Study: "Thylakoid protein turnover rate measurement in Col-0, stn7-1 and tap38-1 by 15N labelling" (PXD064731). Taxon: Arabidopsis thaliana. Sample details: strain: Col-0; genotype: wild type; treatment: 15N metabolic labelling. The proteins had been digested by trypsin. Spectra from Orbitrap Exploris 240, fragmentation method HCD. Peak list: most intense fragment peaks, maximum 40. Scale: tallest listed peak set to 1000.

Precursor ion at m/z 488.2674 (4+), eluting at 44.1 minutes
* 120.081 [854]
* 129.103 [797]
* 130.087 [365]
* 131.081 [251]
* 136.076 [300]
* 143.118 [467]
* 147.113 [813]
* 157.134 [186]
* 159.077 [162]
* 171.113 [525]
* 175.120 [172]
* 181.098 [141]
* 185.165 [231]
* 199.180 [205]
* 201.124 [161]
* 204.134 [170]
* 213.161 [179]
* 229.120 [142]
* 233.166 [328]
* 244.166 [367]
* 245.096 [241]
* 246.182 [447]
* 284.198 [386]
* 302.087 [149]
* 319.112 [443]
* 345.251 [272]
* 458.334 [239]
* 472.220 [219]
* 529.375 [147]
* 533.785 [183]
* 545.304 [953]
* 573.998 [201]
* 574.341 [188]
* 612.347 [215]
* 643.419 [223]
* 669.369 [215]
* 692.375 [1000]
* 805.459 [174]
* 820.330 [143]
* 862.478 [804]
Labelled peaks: y1 +K = 147.113, y2 +P = 244.166, y8++ = 533.785, y11++ +SAL = 669.369, y1-H2O = 129.103, y1-NH3 = 130.087
Rank 1: VNSAGIASALIQ(deam)HEWKPK 45%; else VN(deam)SAGIASALIQHEWKPK 5%; else something unlisted 50%
These differ only in where the modification sits.
Observed mass: 1949.040 Da